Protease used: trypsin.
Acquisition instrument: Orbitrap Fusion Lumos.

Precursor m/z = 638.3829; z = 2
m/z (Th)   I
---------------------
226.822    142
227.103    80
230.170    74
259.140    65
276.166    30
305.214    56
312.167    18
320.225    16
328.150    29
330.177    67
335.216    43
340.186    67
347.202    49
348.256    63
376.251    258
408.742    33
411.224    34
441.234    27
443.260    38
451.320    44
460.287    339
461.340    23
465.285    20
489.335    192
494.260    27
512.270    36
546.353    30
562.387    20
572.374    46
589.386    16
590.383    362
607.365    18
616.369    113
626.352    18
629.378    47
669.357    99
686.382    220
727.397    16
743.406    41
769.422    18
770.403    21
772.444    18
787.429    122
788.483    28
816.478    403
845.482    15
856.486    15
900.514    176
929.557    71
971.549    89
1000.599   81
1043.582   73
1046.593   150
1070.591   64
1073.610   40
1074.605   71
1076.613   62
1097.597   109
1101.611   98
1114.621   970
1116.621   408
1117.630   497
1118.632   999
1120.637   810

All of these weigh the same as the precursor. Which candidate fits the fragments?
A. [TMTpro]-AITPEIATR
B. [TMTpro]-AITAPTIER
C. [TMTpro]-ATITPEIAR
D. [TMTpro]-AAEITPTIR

A - [TMTpro]-AITPEIATR. The b and y ion matches total 12 for A, 6 for B, 5 for C and 2 for D.

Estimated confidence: confident
Peak identities: 259.140 y2-NH3; 276.166 y2; 305.214 cleaved tag; 328.150 internal TPE; 330.177 y3-NH3; 340.186 internal PEI; 347.202 y3; 348.256 a1; 376.251 b1; 411.224 internal PEIA; 441.234 internal ITPE; 443.260 y4-NH3; 460.287 y4; 461.340 a2; 489.335 b2; 512.270 internal PEIAT; 562.387 a3; 572.374 b3-H2O; 590.383 b3; 629.378 precursor-H2O++; 669.357 y6-NH3; 686.382 y6; 769.422 y7-H2O; 770.403 y7-NH3; 787.429 y7; 788.483 a5; 816.478 b5; 900.514 y8; 929.557 b6; 1000.599 b7